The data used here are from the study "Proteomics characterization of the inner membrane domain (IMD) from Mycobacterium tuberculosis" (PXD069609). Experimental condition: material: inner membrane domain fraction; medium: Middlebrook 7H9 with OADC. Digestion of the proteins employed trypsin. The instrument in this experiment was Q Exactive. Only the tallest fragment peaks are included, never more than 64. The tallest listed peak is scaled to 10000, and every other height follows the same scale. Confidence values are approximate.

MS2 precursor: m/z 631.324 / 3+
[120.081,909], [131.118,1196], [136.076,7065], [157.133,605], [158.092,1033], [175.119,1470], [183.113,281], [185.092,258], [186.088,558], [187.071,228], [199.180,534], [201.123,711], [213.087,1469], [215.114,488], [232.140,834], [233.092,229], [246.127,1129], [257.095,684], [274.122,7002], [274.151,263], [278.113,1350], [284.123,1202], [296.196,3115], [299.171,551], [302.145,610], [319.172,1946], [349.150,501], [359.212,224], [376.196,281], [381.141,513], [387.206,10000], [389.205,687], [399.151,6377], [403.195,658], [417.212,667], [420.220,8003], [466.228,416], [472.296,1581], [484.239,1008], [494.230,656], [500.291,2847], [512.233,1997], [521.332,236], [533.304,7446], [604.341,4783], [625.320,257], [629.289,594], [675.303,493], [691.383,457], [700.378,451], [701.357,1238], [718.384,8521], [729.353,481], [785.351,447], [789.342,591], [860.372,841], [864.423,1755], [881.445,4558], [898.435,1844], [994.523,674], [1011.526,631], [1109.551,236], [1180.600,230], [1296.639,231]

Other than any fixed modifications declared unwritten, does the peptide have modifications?
Yes. Mods: carbamidomethylation on C2.

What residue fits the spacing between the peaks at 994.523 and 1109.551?
The match is aspartate (D): gap 115.028, residue mass 115.027.

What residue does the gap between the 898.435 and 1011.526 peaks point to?
The distance between the peaks is 113.091, which fits the residue mass of leucine or isoleucine (L/I), 113.084.

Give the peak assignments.
175.119 is y1 +R, 232.140 is y2 +G, 319.172 is y3 +S, 420.220 is y4 +T, 533.304 is y5 +I, 604.341 is y6 +A, 718.384 is y7 +N, 881.445 is y8 +Y, 994.523 is y9 +L, 1109.551 is y10 +D, 1180.600 is y11 +A, 274.122 is b2 +LC[+57.0215], 387.206 is b3 +L, 500.291 is b4 +I, 898.435 is b8, 1011.526 is b9 +L, 158.092 is y1-NH3, 215.114 is y2-NH3, 302.145 is y3-NH3, 403.195 is y4-NH3, 700.378 is y7-H2O, 701.357 is y7-NH3, 864.423 is y8-NH3, 246.127 is a2, 359.212 is a3, 472.296 is a4, 625.320 is precursor-H2O³⁺, 185.092 is int PD-CO, 186.088 is int NA, 187.071 is int DA, 213.087 is int PD, 278.113 is int YN, 284.123 is int PDA, 299.171 is int NAI, 349.150 is int YNA, 399.151 is int PDAD, 512.233 is int PDADL, 675.303 is int PDADLY, 136.076 is Y immonium

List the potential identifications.
LC[+57.0215]LIPDADLYNAITSGR
Probability correct: 99%
Competing matches: none in contention

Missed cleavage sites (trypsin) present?
No missed sites.

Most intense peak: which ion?
The peak at m/z 387.206 is assigned to b3, which represents the first 3 residues (LCL), charge 1+.

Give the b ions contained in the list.
b2, b3, b4, b8 and b9.

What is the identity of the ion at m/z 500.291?
What appears at m/z 500.291 is b4, namely the first 4 residues (LCLI), charge 1+.